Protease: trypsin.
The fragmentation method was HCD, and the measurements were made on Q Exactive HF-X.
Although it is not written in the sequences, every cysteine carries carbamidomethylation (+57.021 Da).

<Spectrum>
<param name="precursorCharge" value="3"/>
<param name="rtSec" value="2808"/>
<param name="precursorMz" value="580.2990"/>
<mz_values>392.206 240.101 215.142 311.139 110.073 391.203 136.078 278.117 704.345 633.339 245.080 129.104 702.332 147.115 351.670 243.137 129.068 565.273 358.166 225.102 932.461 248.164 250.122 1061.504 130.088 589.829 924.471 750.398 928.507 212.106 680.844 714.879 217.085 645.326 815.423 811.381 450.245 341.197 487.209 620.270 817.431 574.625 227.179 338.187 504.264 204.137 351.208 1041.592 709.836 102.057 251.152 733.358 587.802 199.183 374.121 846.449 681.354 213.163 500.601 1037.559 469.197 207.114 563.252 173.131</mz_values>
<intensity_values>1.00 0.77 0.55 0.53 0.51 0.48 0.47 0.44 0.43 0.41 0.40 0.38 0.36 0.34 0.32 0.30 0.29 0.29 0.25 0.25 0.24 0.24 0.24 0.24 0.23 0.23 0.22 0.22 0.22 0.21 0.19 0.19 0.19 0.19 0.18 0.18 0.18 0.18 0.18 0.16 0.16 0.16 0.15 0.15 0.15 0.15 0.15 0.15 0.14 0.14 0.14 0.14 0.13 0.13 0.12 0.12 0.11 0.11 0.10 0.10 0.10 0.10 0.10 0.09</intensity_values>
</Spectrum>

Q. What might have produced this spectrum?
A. [Gln->pyro-Glu]-QQAYSHLLIHDAMTK (confidence 0.99)

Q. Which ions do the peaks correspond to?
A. H immonium (110.073), y1-H2O (129.104), y1-NH3 (130.088), Y immonium (136.078), y1 (147.115), int LL-CO (199.183), a2 (212.106), int SH (225.102), int LL (227.179), b2 (240.101), y2 (248.164), int HL (251.152), b3 (311.139), int SHL (338.187), y6²⁺ (351.670), y4 (450.245), y13³⁺ (500.601), y5 (565.273), p-NH3³⁺ (574.625), y10²⁺ (589.829), b11²⁺ (645.326), b12²⁺ (680.844), y6 (702.332), y12²⁺ (714.879), y13²⁺ (750.398), b7 (811.381), y7 (815.423), b8 (924.471), y8 (928.507), b9 (1037.559), y9 (1041.592)